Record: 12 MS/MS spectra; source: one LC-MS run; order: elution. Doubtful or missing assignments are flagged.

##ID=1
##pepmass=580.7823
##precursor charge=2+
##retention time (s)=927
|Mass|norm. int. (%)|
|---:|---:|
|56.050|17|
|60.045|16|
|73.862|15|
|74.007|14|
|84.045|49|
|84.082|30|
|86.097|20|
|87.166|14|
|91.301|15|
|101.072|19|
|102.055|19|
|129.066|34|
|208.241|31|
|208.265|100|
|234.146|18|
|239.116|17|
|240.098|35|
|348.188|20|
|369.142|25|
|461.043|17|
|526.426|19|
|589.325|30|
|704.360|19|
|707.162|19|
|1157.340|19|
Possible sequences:
  QQEADIQNSK (90%)
Monoisotopic mass: 1159.5469 Da; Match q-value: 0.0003; Protein match: Golgin subfamily B member 1 (GOLGB1, Q14789); Neutral mass: 1159.550 Da
Assignments: 60.045 immonium S | 84.045 immonium E-H2O | 84.082 immonium K-NH3 | 86.097 immonium L/I | 101.072 a1 | 102.055 immonium E | 234.146 y2 | 239.116 b2-H2O | 240.098 b2-NH3 | 348.188 y3 | 369.142 b3-NH3 | 589.325 y5 | 704.360 y6

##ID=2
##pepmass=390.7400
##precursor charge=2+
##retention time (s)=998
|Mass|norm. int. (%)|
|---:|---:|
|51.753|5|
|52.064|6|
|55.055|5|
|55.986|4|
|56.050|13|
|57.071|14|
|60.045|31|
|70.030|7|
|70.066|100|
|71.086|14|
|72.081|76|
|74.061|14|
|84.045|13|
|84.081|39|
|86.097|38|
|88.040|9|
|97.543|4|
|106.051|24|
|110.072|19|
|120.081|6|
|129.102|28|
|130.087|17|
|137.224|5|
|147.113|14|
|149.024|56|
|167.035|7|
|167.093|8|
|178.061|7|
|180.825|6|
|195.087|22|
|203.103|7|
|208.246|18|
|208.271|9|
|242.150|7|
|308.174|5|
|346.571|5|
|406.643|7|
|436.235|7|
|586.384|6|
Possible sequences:
  GHLQVVK (90%)
Monoisotopic mass: 779.4654 Da; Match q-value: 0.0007; Protein match: E3 ubiquitin-protein ligase MIB1 (MIB1, Q86YT6); Neutral mass: 779.465 Da
Assignments: 72.081 immonium V | 84.045 immonium Q-NH3 | 84.081 immonium K-NH3 | 86.097 immonium L/I | 110.072 immonium H | 129.102 y1-H2O | 130.087 y1-NH3 | 147.113 y1 | 167.093 a2 | 195.087 b2 | 308.174 b3 | 436.235 b4 | 586.384 y5

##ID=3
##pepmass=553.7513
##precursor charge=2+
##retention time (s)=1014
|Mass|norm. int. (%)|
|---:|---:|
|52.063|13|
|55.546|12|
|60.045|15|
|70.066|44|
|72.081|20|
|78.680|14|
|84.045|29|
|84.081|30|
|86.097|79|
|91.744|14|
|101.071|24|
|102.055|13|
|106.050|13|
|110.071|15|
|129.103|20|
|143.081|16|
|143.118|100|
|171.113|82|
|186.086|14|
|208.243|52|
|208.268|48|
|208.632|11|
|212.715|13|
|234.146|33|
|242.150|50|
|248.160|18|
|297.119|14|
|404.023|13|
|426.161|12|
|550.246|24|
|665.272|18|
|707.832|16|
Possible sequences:
  GLAAEDSGGDSK (90%)
Monoisotopic mass: 1105.4887 Da; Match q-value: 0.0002; Protein match: N-alpha-acetyltransferase 10 (NAA10, P41227); Neutral mass: 1105.488 Da
Assignments: 60.045 immonium S | 84.045 immonium E-H2O | 84.081 immonium K-NH3 | 86.097 immonium L/I | 102.055 immonium E | 129.103 y1-H2O | 143.081 internal AA | 143.118 a2 | 171.113 b2 | 234.146 y2 | 242.150 b3 | 550.246 y6 | 665.272 y7

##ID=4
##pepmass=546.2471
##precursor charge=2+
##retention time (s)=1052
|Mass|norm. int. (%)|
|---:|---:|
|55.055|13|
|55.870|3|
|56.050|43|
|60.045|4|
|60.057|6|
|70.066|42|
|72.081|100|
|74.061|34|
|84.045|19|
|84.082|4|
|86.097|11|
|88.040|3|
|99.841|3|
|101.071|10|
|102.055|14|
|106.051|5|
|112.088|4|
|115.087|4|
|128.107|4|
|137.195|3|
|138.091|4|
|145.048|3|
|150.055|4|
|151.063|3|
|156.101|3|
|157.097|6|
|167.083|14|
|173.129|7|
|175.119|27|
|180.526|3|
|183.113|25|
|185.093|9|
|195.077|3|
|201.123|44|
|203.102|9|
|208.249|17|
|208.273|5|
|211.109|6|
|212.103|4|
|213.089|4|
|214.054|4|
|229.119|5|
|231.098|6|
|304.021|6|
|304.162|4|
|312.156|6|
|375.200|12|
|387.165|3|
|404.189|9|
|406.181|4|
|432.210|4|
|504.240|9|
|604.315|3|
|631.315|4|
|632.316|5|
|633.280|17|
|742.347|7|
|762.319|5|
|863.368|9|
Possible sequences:
  EVTEEEAER (99%)
Monoisotopic mass: 1090.4778 Da; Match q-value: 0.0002; Protein match: Centrosomal protein of 131 kDa (CEP131, Q9UPN4); Neutral mass: 1090.480 Da
Assignments: 72.081 immonium V | 74.061 immonium T | 84.045 immonium E-H2O | 102.055 a1 | 112.088 immonium R-NH3 | 175.119 y1 | 201.123 a2 | 211.109 b2-H2O | 229.119 b2 | 304.162 y2 | 312.156 b3-H2O | 375.200 y3 | 504.240 y4 | 633.280 y5 | 762.319 y6 | 863.368 y7

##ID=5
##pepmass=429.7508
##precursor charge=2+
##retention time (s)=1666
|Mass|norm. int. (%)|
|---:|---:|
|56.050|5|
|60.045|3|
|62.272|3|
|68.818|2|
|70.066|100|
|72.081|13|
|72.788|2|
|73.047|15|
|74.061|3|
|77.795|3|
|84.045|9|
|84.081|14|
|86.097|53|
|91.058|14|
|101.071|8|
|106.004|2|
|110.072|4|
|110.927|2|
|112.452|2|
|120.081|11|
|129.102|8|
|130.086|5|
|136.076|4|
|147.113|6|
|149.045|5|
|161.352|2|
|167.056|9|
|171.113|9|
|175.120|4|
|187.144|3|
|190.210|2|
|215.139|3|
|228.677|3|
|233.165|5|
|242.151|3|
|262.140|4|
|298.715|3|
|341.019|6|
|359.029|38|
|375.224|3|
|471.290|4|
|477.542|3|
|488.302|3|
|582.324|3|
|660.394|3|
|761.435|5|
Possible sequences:
  PTTALLDK (90%)
Monoisotopic mass: 857.4858 Da; Neutral mass: 857.487 Da
Assignments: 70.066 immonium P | 74.061 immonium T | 84.081 immonium K-NH3 | 86.097 immonium L/I | 129.102 y1-H2O | 130.086 y1-NH3 | 147.113 y1 | 171.113 a2 | 262.140 y2 | 375.224 y3 | 488.302 y4 | 660.394 y6 | 761.435 y7

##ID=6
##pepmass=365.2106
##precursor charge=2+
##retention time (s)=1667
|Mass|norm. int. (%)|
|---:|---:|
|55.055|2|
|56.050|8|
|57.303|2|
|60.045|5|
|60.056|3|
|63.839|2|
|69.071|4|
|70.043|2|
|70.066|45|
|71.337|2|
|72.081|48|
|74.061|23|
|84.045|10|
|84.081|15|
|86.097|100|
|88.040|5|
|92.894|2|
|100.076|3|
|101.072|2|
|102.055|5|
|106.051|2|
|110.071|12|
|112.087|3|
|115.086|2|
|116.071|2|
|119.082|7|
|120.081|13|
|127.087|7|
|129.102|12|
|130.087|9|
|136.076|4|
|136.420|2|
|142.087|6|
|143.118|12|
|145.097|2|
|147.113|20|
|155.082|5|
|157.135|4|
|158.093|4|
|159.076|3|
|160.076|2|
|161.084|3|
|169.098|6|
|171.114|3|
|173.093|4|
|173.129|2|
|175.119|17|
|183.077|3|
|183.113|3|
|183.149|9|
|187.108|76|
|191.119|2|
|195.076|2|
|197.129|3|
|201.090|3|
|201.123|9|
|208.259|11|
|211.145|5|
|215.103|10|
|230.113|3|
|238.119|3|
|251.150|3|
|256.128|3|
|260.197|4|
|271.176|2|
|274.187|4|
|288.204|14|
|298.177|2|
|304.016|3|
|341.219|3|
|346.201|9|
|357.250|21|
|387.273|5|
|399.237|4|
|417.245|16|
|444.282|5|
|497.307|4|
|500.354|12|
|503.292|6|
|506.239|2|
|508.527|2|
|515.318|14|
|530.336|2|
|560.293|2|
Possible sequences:
  DVASPLK (95%)
Monoisotopic mass: 728.4069 Da; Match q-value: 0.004; Protein match: Nucleoporin NUP188 (NUP188, Q5SRE5); Neutral mass: 728.407 Da
Assignments: 60.045 immonium S | 70.066 immonium P | 72.081 immonium V | 84.081 immonium K-NH3 | 86.097 immonium L/I | 88.040 a1 | 129.102 y1-H2O | 130.087 y1-NH3 | 143.118 internal VA-CO | 147.113 y1 | 159.076 internal AS | 171.114 internal VA | 183.149 internal PL-CO | 187.108 a2 | 211.145 internal PL | 215.103 b2 | 238.119 internal ASP-H2O | 256.128 internal ASP | 260.197 y2 | 298.177 internal SPL | 357.250 y3 | 444.282 y4 | 497.307 y5-H2O | 515.318 y5

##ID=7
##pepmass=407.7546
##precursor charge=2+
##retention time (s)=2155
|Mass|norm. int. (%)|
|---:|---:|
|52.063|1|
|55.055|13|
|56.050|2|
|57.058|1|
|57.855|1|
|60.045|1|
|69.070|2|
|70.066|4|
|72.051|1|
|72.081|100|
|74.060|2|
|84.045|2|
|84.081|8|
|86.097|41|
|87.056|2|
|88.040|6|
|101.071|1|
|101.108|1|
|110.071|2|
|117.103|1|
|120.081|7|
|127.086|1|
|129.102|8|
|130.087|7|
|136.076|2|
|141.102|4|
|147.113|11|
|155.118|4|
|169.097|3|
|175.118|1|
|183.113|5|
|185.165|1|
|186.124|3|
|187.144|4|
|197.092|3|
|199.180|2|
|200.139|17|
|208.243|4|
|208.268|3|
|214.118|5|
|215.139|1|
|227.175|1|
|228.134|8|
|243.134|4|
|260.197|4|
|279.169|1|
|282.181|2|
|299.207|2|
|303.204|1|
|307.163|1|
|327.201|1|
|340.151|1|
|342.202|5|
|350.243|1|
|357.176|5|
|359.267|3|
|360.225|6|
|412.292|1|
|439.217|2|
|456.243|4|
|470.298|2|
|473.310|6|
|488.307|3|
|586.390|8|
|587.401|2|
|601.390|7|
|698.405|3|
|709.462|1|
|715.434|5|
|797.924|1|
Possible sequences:
  VNLEVIK (90%)
Monoisotopic mass: 813.4960 Da; Neutral mass: 813.495 Da
Assignments: 72.081 immonium V | 84.045 immonium E-H2O | 84.081 immonium K-NH3 | 86.097 immonium L/I | 87.056 immonium N | 101.108 immonium K | 129.102 y1-H2O | 130.087 y1-NH3 | 147.113 y1 | 186.124 a2 | 197.092 b2-NH3 | 200.139 internal NL-CO | 214.118 b2 | 215.139 internal LE-CO | 228.134 internal NL | 243.134 internal LE | 260.197 y2 | 299.207 a3 | 327.201 b3 | 342.202 internal LEV | 357.176 internal NLE | 359.267 y3 | 439.217 b4-NH3 | 456.243 b4 | 470.298 y4-H2O | 488.307 y4 | 601.390 y5 | 698.405 y6-NH3 | 715.434 y6

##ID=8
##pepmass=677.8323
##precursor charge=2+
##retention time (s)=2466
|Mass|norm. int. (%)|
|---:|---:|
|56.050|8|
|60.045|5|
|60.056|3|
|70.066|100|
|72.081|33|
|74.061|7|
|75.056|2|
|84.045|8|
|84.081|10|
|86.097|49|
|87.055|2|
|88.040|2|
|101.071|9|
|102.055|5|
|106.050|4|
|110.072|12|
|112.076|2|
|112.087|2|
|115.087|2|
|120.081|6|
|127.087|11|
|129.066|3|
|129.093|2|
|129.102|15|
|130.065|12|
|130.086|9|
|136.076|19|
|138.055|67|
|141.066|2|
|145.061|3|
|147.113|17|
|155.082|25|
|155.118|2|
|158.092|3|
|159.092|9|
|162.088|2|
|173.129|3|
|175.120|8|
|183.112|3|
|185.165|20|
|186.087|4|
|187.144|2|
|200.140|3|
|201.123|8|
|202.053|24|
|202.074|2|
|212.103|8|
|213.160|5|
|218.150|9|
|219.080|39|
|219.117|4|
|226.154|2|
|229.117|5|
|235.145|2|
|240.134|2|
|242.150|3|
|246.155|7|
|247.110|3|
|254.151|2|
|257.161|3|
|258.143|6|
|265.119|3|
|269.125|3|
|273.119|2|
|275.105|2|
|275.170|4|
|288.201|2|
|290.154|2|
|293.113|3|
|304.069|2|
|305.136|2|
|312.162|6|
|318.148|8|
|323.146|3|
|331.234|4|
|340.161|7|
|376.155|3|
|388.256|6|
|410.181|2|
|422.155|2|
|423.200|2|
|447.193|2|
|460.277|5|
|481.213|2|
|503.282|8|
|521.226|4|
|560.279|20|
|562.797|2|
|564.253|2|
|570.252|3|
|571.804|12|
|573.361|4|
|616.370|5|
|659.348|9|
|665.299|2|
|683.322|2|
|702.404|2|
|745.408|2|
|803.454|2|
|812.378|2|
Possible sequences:
  AM[+15.9949]VEYEIDLQK (99%)
Monoisotopic mass: 1353.6486 Da; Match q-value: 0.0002; Protein match: Poly [ADP-ribose] polymerase 1 (PARP1, P09874); Neutral mass: 1353.650 Da
Assignments: 72.081 immonium V | 84.045 immonium E-H2O | 84.081 immonium K-NH3 | 86.097 immonium L/I | 88.040 immonium D | 101.071 immonium Q | 102.055 immonium E | 129.102 y1-H2O | 130.086 y1-NH3 | 136.076 immonium Y | 147.113 y1 | 155.082 b2-CH4SO | 219.080 b2 | 254.151 b3-CH4SO | 257.161 y2-H2O | 258.143 y2-NH3 | 275.170 y2 | 290.154 a3 | 318.148 b3 | 376.155 internal M[+15.9949]VE | 388.256 y3 | 422.155 internal EYE | 447.193 b4 | 503.282 y4 | 521.226 internal VEYE | 560.279 y9-NH3++ | 616.370 y5 | 745.408 y6

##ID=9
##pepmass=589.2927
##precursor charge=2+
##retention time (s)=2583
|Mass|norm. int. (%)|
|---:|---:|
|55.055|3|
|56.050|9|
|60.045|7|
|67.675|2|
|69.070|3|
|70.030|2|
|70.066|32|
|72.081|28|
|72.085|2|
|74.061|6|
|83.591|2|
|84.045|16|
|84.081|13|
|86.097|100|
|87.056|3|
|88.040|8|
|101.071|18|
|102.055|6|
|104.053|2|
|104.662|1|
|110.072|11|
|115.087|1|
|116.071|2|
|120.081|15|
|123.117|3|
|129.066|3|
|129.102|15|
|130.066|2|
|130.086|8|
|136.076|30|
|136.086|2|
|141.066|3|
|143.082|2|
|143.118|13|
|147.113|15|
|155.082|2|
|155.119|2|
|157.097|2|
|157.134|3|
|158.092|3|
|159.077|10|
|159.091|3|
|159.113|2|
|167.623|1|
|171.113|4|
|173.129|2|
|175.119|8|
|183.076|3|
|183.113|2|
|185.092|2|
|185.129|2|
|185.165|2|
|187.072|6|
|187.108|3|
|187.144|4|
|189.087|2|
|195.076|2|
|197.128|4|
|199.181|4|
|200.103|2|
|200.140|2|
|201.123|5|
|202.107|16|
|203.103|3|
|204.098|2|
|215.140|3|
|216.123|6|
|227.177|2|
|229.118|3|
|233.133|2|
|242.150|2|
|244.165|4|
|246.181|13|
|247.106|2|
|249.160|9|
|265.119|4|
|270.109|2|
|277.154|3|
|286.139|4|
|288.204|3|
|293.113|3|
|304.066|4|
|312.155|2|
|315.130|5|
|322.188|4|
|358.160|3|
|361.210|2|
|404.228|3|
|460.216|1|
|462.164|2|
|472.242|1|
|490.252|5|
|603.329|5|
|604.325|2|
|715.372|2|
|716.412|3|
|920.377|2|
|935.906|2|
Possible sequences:
  DAQM[+15.9949]LIEDVK (99%)
Monoisotopic mass: 1176.5696 Da; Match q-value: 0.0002; Protein match: Transcription elongation factor SPT6 (SUPT6H, Q7KZ85); Neutral mass: 1176.571 Da
Assignments: 72.081 immonium V | 84.045 immonium E-H2O | 84.081 immonium K-NH3 | 86.097 immonium L/I | 88.040 a1 | 101.071 immonium Q | 102.055 immonium E | 104.053 immonium M | 129.102 y1-H2O | 130.086 y1-NH3 | 147.113 y1 | 159.077 a2 | 187.072 b2 | 246.181 y2 | 315.130 b3 | 358.160 internal IED | 361.210 y3 | 462.164 b4 | 472.242 y4-H2O | 490.252 y4 | 603.329 y5 | 716.412 y6

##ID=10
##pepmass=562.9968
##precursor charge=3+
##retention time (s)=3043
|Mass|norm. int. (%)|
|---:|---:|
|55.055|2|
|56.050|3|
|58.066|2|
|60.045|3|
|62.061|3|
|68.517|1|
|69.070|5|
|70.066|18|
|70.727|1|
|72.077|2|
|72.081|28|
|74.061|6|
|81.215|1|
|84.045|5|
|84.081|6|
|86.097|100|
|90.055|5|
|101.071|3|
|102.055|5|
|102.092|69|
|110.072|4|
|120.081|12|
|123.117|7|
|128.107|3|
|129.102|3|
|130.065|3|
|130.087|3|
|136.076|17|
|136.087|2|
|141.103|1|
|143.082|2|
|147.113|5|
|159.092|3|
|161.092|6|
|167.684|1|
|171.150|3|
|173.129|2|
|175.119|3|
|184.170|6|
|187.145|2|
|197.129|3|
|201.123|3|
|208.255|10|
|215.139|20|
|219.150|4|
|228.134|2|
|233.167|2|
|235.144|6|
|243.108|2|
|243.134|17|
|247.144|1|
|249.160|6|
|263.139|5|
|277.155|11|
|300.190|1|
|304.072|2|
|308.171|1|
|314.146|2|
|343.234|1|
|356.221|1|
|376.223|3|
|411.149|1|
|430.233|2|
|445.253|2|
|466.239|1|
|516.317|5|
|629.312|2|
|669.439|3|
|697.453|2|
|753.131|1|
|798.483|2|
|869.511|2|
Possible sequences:
  LEIYVVTAEGLRPVK (98%)
Monoisotopic mass: 1685.9716 Da; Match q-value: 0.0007; Protein match: DNA damage-binding protein 1 (DDB1, Q16531); Neutral mass: 1685.969 Da
Assignments: 70.066 immonium P | 72.081 immonium V | 74.061 y1++ | 84.045 immonium E-H2O | 84.081 immonium K-NH3 | 86.097 immonium L/I | 102.055 immonium E | 129.102 y1-H2O | 130.087 y1-NH3 | 136.076 immonium Y | 147.113 y1 | 173.129 internal VT-CO | 197.129 internal PV | 201.123 internal VT | 215.139 a2 | 235.144 internal YV-CO | 243.134 b2 | 249.160 internal IY-CO | 263.139 internal YV | 277.155 internal IY | 300.190 internal VVT | 343.234 y3 | 356.221 b3 | 376.223 internal IYV | 669.439 y6 | 798.483 y7

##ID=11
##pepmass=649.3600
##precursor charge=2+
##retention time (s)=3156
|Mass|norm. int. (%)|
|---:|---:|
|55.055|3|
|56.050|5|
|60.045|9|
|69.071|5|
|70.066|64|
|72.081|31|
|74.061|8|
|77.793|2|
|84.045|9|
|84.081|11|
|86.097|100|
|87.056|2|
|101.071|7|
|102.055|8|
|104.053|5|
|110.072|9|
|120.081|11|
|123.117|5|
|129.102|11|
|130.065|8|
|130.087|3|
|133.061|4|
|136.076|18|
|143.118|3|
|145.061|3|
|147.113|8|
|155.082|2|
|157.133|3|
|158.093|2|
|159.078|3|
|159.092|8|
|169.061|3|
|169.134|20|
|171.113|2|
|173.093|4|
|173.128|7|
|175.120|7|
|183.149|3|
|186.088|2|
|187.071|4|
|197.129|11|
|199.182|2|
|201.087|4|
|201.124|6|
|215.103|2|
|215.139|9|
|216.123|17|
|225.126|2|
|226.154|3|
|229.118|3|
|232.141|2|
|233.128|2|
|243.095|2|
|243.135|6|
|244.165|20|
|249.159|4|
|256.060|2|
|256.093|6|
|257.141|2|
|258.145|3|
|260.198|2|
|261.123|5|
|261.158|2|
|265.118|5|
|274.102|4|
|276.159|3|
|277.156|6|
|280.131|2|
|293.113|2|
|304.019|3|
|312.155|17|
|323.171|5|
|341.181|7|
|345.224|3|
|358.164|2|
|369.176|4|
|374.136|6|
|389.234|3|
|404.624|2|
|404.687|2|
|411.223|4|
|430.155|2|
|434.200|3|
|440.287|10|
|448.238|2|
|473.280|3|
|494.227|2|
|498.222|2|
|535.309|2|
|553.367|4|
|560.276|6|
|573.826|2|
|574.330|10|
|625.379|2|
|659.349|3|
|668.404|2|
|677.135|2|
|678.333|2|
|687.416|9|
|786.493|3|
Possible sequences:
  EAPVDVLTQIGR (90%)
  EGSIEIDIPVPK selected as M+1 (5%)
More than one sequence is compatible with the scan.
Monoisotopic mass: 1296.7038 Da; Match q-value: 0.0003; Protein match: Voltage-gated monoatomic cation channel TMEM109 (TMEM109, Q9BVC6); Neutral mass: 1296.705 Da
Assignments, assuming the first: 70.066 immonium P | 72.081 immonium V | 74.061 immonium T | 84.045 immonium E-H2O | 86.097 immonium L/I | 101.071 immonium Q | 102.055 a1 | 158.093 y1-NH3 | 173.093 a2 | 175.120 y1 | 201.087 b2 | 232.141 y2 | 280.131 b3-H2O | 312.155 internal PVD | 345.224 y3 | 411.223 internal PVDV | 473.280 y4 | 494.227 b5-H2O | 574.330 y5 | 687.416 y6 | 786.493 y7

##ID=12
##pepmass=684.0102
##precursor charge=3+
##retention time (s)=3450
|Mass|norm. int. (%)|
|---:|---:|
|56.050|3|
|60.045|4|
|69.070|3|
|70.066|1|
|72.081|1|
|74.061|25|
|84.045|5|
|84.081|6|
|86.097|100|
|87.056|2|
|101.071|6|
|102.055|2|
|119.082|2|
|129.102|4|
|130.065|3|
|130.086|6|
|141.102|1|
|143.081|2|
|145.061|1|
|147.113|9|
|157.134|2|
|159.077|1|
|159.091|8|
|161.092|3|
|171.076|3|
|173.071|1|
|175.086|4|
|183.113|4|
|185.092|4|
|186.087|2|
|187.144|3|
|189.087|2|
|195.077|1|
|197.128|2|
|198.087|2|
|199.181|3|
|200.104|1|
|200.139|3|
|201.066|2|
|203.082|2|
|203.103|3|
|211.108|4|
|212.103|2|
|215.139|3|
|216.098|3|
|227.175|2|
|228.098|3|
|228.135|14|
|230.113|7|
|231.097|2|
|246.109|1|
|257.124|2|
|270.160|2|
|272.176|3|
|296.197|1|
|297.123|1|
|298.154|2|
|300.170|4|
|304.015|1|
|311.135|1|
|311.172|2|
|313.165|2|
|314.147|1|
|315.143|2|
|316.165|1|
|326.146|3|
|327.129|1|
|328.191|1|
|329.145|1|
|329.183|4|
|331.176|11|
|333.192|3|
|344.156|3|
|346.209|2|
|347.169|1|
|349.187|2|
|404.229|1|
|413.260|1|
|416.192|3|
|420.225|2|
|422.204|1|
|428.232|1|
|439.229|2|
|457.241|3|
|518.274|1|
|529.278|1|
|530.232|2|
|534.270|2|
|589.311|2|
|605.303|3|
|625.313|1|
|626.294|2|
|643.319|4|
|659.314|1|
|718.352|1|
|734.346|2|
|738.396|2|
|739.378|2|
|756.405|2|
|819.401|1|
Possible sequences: no peptide assigned
Neutral mass: 2049.009 Da

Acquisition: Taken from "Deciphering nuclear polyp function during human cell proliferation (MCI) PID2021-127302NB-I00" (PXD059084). The sample under study is from Homo sapiens. Sample conditions: material: kidney cell line; extract: streptavidin pull-down of biotinylated proteins. Cleaved with trypsin. The instrument used was Q Exactive HF.